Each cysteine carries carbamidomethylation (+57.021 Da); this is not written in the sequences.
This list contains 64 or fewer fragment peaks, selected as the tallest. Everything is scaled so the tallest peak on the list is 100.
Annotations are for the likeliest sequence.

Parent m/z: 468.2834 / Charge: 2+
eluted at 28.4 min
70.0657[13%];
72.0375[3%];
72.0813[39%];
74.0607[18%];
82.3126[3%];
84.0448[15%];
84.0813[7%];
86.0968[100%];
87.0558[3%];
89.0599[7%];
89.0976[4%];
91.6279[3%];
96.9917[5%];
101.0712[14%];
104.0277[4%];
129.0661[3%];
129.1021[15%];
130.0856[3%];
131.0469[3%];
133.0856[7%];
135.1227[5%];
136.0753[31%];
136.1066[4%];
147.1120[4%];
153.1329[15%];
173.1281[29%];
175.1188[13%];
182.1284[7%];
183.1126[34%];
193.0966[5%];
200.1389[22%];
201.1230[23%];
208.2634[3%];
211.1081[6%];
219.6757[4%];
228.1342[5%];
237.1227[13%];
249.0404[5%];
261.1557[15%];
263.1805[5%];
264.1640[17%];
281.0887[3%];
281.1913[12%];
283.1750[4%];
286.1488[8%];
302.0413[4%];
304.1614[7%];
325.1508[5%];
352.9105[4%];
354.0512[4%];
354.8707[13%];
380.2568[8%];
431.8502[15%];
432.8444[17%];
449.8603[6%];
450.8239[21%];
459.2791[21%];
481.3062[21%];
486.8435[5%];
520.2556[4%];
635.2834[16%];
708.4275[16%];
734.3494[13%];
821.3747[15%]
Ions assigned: {"72.0813": "Imm-V", "74.0607": "Imm-T", "84.0448": "Imm-Q-NH3", "86.0968": "Imm-L/I", "87.0558": "Imm-N", "101.0712": "a1+", "135.1227": "y1-H2O+", "136.1066": "y1-NH3+", "153.1329": "y1+", "200.1389": "a2+", "211.1081": "b2-NH3+", "228.1342": "b2+", "263.1805": "y2-H2O+", "264.1640": "y2-NH3+", "281.1913": "y2+", "325.1508": "b3-NH3+", "380.2568": "y3+", "459.2791": "prec-H2O++", "481.3062": "y4+", "708.4275": "y6+"}
Potential peptides: {"QVNITVQK[Label:13C(6)]": "high"}
Chemical formula: C34[13C]6H72N12O13; Bonds covered: 5 of 7; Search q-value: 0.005; From protein: Very-long-chain (3R)-3-hydroxyacyl-CoA dehydratase 3 (Hacd3, Q8K2C9); Taxon: Mus musculus; Measured neutral mass: 934.552 Da

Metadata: Source species: Mus musculus. Sample details: medium: heavy lysine (13C6-lysine) diet. The enzyme used for digestion was trypsin. The mass spectrometer used was Q Exactive, with HCD as the fragmentation method.